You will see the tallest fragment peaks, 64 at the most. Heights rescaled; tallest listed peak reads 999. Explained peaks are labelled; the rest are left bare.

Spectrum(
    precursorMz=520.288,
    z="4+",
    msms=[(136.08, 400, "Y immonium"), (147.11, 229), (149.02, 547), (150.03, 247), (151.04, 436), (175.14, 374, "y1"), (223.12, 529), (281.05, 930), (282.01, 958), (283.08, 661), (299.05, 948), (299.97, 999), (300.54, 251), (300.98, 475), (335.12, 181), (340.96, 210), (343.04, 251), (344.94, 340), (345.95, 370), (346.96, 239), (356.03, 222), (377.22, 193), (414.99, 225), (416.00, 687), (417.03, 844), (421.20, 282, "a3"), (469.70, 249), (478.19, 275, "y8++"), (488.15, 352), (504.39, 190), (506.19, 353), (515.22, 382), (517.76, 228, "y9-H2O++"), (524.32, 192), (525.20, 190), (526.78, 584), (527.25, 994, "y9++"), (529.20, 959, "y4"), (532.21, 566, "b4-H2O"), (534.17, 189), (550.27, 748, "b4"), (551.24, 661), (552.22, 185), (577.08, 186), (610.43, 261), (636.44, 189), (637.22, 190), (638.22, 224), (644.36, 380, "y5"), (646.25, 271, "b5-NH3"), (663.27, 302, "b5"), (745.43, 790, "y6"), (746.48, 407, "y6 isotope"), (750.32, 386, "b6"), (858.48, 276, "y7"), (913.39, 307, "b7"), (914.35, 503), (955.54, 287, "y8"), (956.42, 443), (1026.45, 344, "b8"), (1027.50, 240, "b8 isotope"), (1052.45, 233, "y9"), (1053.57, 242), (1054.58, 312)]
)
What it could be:
* RYETLSYLPPLTDLQIR: 99%
Mods: none; Formula: C95H152N24O28; Calculated monoisotopic mass: 2077.1208 Da; From protein: Ribulose bisphosphate carboxylase small subunit (cbbS, Q10WH8); Location: 9-25

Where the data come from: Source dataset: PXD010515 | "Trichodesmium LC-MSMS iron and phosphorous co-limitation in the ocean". The sample under study is from Trichodesmium erythraeum IMS101. Recorded for this sample: strain: IMS101. The enzyme used for digestion was trypsin. Spectra from Orbitrap Fusion. Fragments were measured at unit resolution, so match them within 0.5 m/z.